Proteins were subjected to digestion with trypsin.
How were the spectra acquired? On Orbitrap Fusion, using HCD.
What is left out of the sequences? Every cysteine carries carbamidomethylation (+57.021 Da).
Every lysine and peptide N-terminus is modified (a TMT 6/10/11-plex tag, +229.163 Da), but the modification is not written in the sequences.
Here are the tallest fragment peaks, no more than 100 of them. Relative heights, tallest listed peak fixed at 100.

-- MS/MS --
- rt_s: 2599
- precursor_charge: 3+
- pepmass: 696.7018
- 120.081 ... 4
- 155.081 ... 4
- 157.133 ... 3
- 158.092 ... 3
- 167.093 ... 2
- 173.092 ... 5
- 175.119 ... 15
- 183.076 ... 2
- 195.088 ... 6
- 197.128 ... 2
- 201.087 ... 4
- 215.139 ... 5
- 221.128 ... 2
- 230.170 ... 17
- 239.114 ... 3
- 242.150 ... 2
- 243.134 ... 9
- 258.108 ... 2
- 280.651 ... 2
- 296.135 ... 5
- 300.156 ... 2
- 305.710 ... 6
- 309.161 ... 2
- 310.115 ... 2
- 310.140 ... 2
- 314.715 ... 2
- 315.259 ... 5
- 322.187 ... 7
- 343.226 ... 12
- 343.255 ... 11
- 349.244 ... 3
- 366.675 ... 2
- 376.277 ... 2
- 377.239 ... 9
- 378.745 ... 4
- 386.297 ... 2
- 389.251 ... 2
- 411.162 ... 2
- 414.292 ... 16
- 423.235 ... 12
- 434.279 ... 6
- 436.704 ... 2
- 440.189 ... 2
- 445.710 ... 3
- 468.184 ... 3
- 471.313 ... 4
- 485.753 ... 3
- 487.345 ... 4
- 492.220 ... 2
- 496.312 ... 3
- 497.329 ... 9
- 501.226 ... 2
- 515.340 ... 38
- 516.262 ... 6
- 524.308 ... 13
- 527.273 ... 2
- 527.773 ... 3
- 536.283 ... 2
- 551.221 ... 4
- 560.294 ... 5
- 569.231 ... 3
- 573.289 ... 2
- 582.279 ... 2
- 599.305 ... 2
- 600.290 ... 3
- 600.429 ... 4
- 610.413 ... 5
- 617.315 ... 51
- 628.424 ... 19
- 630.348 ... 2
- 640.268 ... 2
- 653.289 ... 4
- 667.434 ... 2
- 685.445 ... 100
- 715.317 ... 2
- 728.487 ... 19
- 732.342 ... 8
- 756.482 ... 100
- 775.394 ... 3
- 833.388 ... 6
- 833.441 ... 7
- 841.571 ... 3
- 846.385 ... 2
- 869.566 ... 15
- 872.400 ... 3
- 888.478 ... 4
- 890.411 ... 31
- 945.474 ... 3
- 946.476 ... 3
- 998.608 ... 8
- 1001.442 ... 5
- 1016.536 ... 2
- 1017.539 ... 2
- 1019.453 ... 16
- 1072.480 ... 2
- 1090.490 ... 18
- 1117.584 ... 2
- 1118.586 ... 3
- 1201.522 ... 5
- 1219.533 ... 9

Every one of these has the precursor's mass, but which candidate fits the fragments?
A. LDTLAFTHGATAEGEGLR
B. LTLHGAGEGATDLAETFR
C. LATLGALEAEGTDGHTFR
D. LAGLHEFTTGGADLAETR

Selected: C, LATLGALEAEGTDGHTFR.

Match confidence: near certain
Fragment matches:
175.12,y1
322.19,y2
423.24,y3
560.29,y4
280.65,y4 2+
617.32,y5
309.16,y5 2+
732.34,y6
366.68,y6 2+
833.39,y7
890.41,y8
445.71,y8 2+
1019.45,y9
1090.49,y10
1219.53,y11
343.26,b1
414.29,b2
515.34,b3
628.42,b4
685.45,b5
756.48,b6
869.57,b7
998.61,b8
833.44,b15 2+
158.09,y1-NH3
599.31,y5-H2O
600.29,y5-NH3
300.16,y5-H2O 2+
715.32,y6-NH3
872.40,y8-H2O
436.70,y8-H2O 2+
1001.44,y9-H2O
501.23,y9-H2O 2+
1072.48,y10-H2O
1201.52,y11-H2O
497.33,b3-H2O
610.41,b4-H2O
667.43,b5-H2O
315.26,a1
386.30,a2
487.35,a3
600.43,a4
728.49,a6
841.57,a7
155.08,AT-H2O internal
167.09,GH-CO internal
173.09,AT internal
183.08,EA-H2O internal
195.09,GH internal
197.13,TL-H2O internal
201.09,EA internal
215.14,TL internal
239.11,HT internal
242.15,LGA internal
243.13,LE internal
258.11,AEG internal
296.14,GHT internal
310.12,DGH internal
411.16,TDGH internal
120.08,imm F
230.17,cleaved tag
Apparently also in the isolation window: FFPPDHTQLQEELTR/3 at m/z 696.36, with y3 389.25, b2 524.31, y6 775.39, y7 888.48, y8 1016.54, y9 1117.58